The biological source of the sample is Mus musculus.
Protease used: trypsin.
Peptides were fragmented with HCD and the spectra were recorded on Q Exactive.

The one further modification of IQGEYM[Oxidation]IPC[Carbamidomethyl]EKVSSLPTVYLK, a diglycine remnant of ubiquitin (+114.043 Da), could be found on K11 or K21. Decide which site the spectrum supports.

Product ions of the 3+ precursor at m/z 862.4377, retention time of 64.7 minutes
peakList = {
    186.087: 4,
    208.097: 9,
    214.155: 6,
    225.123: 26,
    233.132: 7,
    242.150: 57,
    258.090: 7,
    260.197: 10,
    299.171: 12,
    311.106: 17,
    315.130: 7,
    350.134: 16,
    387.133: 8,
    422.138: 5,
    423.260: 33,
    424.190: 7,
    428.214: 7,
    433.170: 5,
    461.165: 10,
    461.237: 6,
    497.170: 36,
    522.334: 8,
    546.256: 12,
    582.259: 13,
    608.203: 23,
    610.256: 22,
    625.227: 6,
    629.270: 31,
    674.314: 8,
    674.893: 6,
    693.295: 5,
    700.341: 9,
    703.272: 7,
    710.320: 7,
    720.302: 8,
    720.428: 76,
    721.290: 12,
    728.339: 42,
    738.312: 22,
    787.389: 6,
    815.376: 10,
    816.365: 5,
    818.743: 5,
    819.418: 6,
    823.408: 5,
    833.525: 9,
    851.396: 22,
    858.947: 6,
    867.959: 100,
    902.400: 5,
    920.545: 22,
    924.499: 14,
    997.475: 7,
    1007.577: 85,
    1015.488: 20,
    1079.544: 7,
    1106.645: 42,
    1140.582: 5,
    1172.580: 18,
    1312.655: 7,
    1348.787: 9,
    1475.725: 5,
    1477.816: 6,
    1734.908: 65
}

The site is K11: IQGEYM[Oxidation]IPC[Carbamidomethyl]EK[GG]VSSLPTVYLK. Looking at y6 at 720.428, y9 at 1007.577 and y10 at 1106.645, the match is with K11, not with K21.

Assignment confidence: 99%
Interpreted peaks:
| m/z | ion |
|---|---|
| 260.197 | y2 |
| 423.260 | y3 |
| 720.428 | y6 |
| 920.545 | y8 |
| 1007.577 | y9 |
| 1106.645 | y10 |
| 1348.787 | y11 |
| 674.893 | y11^2 |
| 1477.816 | y12 |
| 1734.908 | y14 |
| 867.959 | y14^2 |
| 924.499 | y15^2 |
| 1079.544 | y17^2 |
| 1172.580 | y19^2 |
| 242.150 | b2 |
| 299.171 | b3 |
| 428.214 | b4 |
| 738.312 | b6 |
| 851.396 | b7 |
| 858.947 | y14-18^2 |
| 1140.582 | y19-64^2 |
| 225.123 | b2-17 |
| 674.314 | b6-64 |
| 720.302 | b6-18 |
| 721.290 | b6-17 |
| 214.155 | a2 |
| 710.320 | a6 |
| 186.087 | internal QG |
| 258.090 | internal PC[Carbamidomethyl] |
| 311.106 | internal YM[Oxidation] |
| 315.130 | internal QGE |
| 350.134 | internal GEY |
| 387.133 | internal PC[Carbamidomethyl]E |
| 424.190 | internal YM[Oxidation]I |
| 461.237 | internal PTVY |
| 497.170 | internal GEYM[Oxidation] |
| 629.270 | internal PC[Carbamidomethyl]EK[GG] |
| 728.339 | internal PC[Carbamidomethyl]EK[GG]V |
| 815.376 | internal PC[Carbamidomethyl]EK[GG]VS |